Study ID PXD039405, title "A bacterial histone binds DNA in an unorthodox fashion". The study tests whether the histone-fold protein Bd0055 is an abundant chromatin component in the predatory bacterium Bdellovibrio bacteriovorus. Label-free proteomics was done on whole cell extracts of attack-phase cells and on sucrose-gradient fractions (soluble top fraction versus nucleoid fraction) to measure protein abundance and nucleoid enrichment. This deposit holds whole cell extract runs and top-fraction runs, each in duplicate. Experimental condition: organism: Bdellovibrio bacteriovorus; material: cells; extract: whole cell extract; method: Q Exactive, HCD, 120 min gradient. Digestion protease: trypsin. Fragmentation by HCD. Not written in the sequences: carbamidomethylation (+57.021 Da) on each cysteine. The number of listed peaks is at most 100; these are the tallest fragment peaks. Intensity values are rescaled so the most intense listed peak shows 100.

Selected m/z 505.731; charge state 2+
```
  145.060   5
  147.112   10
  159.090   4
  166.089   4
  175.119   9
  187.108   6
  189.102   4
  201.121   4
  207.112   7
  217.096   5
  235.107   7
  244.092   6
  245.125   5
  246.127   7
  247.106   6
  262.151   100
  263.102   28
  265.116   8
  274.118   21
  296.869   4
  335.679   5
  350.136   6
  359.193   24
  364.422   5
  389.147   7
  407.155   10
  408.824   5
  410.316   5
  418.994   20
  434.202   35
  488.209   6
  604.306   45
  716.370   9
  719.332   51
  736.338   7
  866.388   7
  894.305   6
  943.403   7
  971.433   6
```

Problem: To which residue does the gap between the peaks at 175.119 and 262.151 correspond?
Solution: Observed 87.032, residue mass 87.032, matched to serine (S).

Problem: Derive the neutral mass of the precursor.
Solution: The value is 1009.447 Da, the product of (m/z − 1.00728) and 2.

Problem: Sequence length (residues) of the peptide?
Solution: Its length is 10 residues.

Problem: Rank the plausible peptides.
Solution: GSFDVAGDSR, probability 99%

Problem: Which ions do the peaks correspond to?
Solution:
y2 262.151
y7 719.332
y6 604.306
y4 434.202
internal-FD 263.102
b3-H2O 274.118
b4 407.155
y1 175.119
internal-SF 235.107
b4-H2O 389.147
internal-SF-CO 207.112
internal-AGD 244.092
internal-SFD 350.136
b5-H2O 488.209
y2-NH3 245.125
b2 145.060
internal-SF-H2O 217.096

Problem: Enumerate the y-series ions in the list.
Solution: y1, y2, y4, y6 and y7.

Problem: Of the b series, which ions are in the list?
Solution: b2 and b4.